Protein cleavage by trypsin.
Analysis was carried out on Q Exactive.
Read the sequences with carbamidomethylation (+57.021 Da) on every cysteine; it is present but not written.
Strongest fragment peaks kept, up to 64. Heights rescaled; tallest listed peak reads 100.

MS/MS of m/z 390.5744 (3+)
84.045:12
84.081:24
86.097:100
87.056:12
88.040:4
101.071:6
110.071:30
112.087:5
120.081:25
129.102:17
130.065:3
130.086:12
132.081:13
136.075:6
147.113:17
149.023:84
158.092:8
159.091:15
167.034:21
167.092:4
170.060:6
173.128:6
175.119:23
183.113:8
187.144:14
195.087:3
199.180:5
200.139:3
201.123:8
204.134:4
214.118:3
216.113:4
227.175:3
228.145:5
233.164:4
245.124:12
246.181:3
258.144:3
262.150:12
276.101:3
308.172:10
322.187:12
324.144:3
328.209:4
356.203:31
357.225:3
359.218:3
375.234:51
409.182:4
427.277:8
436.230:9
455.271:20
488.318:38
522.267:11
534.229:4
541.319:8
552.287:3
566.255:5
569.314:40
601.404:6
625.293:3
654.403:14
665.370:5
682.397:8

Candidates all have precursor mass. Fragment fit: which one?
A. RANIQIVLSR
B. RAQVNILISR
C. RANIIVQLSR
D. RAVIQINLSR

Candidate B, RAQVNILISR.

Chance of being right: 0.99
Ions assigned: 175.119 = y(1) +R; 262.150 = y(2) +S; 375.234 = y(3) +I; 488.318 = y(4) +L; 601.404 = y(5) +I; 228.145 = b(2) +RA; 356.203 = b(3) +Q; 455.271 = b(4) +V; 569.314 = b(5) +N; 682.397 = b(6) +I; 158.092 = y(1)-NH3; 245.124 = y(2)-NH3; 357.225 = y(3)-H2O; 552.287 = b(5)-NH3; 665.370 = b(6)-NH3; 328.209 = a(3); 427.277 = a(4); 541.319 = a(5); 654.403 = a(6); 173.128 = internal IS-CO; 183.113 = internal IS-H2O; 199.180 = internal IL-CO; 201.123 = internal IS; 214.118 = internal VN; 227.175 = internal IL; 84.045 = Q-NH3 immonium; 86.097 = L/I immonium; 87.056 = N immonium; 101.071 = Q immonium; 112.087 = R-NH3 immonium